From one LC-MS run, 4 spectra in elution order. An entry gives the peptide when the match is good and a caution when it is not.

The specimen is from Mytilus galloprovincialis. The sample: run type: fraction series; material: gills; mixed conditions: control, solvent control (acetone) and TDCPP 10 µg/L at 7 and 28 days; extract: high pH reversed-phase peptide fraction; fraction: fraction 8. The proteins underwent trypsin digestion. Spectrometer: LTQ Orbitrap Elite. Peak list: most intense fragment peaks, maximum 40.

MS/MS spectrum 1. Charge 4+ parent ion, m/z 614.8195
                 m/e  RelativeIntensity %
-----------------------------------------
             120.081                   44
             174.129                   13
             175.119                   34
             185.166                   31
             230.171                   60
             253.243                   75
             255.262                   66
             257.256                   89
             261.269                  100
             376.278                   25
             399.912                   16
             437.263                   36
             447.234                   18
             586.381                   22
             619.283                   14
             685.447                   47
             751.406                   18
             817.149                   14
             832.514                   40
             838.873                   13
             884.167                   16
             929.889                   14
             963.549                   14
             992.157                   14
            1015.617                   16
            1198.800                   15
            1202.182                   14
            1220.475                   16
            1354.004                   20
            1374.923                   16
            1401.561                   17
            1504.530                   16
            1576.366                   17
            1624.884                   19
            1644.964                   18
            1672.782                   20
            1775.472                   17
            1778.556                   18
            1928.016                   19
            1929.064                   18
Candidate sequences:
* VIK(+229.16)DFMIQGGDFTRGDGTGGR, 0.90
Theoretical neutral mass: 2455.2481 Da | Bonds covered: 6 of 20 | Observed mass: 2455.249 Da
Peak labels: 120.081 (F immonium) | 175.119 (y1) | 185.166 (a2) | 230.171 (whole tag) | 447.234 (y5) | 586.381 (int IK(+229.16)D) | 619.283 (y7) | 685.447 (b4) | 751.406 (int K(+229.16)DFM) | 832.514 (b5) | 963.549 (b6)

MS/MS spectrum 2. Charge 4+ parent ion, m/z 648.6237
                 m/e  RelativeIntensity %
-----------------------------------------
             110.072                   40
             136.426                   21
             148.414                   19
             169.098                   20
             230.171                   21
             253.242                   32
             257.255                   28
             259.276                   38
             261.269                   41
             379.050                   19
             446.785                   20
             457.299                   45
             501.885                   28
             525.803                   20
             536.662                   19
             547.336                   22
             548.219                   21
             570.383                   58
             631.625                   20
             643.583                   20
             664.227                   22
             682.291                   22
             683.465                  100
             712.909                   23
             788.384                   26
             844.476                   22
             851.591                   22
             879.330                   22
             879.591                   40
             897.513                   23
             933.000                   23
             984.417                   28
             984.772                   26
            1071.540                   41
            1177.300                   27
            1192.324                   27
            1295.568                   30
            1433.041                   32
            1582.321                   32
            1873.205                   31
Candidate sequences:
* (+229.16)-NLILPVPAFNVIN(+0.98)GGSHAGNK(+229.16), 0.65
Observed mass: 2590.466 Da
Peak labels: 110.072 (H immonium) | 230.171 (whole tag) | 457.299 (b2) | 547.336 (y3) | 570.383 (b3) | 683.465 (b4) | 851.591 (a6) | 879.591 (b6) | 1071.540 (y9)

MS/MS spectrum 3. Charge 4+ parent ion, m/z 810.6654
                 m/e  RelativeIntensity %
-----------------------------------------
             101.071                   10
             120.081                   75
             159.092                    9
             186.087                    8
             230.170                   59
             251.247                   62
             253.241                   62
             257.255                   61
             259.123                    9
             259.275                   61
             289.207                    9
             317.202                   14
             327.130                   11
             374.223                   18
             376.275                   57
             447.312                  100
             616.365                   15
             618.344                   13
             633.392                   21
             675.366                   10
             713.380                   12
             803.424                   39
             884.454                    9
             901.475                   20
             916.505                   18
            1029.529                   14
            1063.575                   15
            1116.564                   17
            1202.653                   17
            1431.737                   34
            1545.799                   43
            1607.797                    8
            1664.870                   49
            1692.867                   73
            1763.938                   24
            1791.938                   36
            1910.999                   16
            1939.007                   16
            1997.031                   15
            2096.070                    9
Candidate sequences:
* (+229.16)-SGPFGQLFRPDNFVFGQSGAGNN(-17.03)WAK(+229.16), 0.65
* (+229.16)-SGPFGQLFRPDNFVFGQSGAGN(-17.03)NWAK(+229.16), 0.05
* (+229.16)-SGPFGQIFRPDNFVFGQSGAGN(-17.03)NWAK(+229.16), 0.05
Observed mass: 3238.632 Da
Peak labels, taking the likeliest candidate: 101.071 (Q immonium) | 120.081 (F immonium) | 159.092 (W immonium) | 186.087 (int GQ) | 230.170 (whole tag) | 289.207 (a1) | 317.202 (b1) | 327.130 (int PDN) | 374.223 (b2) | 376.275 (y1) | 447.312 (y2) | 616.365 (y3-NH3) | 618.344 (b4) | 633.392 (y3) | 675.366 (b5) | 713.380 (y4-NH3) | 803.424 (b6) | 884.454 (y6-NH3) | 901.475 (y6) | 916.505 (b7) | 1029.529 (y8) | 1063.575 (b8) | 1116.564 (y9) | 1202.653 (b9-NH3) | 1545.799 (b12) | 1664.870 (a13) | 1692.867 (b13) | 1763.938 (a14) | 1791.938 (b14) | 1910.999 (a15) | 1939.007 (b15)

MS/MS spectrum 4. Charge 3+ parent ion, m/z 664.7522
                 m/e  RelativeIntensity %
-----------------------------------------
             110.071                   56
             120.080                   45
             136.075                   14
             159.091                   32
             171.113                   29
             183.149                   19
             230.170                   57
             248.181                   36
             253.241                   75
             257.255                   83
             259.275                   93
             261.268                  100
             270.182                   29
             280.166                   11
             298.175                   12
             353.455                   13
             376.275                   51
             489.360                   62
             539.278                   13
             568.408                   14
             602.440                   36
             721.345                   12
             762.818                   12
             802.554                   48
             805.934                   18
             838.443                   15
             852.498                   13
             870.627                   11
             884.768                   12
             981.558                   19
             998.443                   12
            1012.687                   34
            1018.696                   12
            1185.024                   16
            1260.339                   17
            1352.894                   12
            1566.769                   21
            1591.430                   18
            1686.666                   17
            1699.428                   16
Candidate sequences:
* VAVLGAGGGIGQPLSLLLK(+229.16), 0.90
Theoretical neutral mass: 1991.2346 Da | Bonds covered: 8 of 18 | Observed mass: 1991.235 Da
Peak labels: 171.113 (b2) | 230.170 (whole tag) | 270.182 (b3) | 280.166 (int PLS-H2O) | 298.175 (int PLS) | 376.275 (y1) | 489.360 (y2) | 602.440 (y3) | 802.554 (y5) | 852.498 (b11) | 1012.687 (y7)